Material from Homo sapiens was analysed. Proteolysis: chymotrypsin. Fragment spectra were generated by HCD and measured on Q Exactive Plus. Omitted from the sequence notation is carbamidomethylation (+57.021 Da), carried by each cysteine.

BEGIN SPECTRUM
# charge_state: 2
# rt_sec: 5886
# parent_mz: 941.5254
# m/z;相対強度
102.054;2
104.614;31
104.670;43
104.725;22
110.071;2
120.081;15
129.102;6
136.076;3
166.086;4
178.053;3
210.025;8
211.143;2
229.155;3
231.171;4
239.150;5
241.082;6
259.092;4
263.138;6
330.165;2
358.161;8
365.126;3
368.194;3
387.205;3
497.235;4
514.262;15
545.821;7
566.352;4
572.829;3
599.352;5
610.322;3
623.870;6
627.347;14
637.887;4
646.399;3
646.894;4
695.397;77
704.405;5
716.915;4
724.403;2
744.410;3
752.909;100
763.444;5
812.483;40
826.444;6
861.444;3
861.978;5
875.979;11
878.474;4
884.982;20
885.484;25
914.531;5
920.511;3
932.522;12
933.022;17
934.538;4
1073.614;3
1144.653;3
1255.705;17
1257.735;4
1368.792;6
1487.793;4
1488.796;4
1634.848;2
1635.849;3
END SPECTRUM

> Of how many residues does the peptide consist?
Residue count: 16.

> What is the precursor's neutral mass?
By the relation M = (m/z − 1.00728) × 2, M is 1881.036 Da.

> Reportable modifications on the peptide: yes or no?
Modified: yes (acetylation on the N-terminus).

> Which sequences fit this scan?
(ac)-SEVRLPPLRALDDFVL (0.99)

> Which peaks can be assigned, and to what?
752.909 (b13(2+)), 695.397 (b12(2+)), 812.483 (y14(2+)), 933.022 (prec-17(2+)), 1255.705 (y11), 120.081 (imm F), 514.262 (b4), 627.347 (b5), 932.522 (prec-18(2+)), 875.979 (b15(2+)), 358.161 (b3), 545.821 (b9(2+)), 826.444 (b14(2+)), 1368.792 (y12), 241.082 (b2-18), 599.352 (a5), 1257.735 (b11-17), 1488.796 (b13-17 iso1), 1487.793 (b13-17), 934.538 (b8), 497.235 (b4-17), 231.171 (y2), 637.887 (b11(2+)), 259.092 (b2), 1635.849 (b14-17 iso1), 572.829 (b10-17(2+)), 1144.653 (b10-17), 610.322 (b5-17), 1073.614 (b9-17), 330.165 (a3), 724.403 (b6), 102.054 (a1), 1634.848 (b14-17), 211.143 (int. LP)

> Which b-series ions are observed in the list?
b2, b3, b4, b5, b6, b8, b9, b11, b12, b13, b14 and b15.

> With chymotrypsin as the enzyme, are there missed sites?
Yes, 3: after L8, L11 and F14.

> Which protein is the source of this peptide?
PRA1 family protein 2 (PRAF2, O60831), residues 2 to 17.

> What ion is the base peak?
The identity of the m/z 752.909 peak is b13(2+): the first 13 residues (SEVRLPPLRALDD), charge 2+.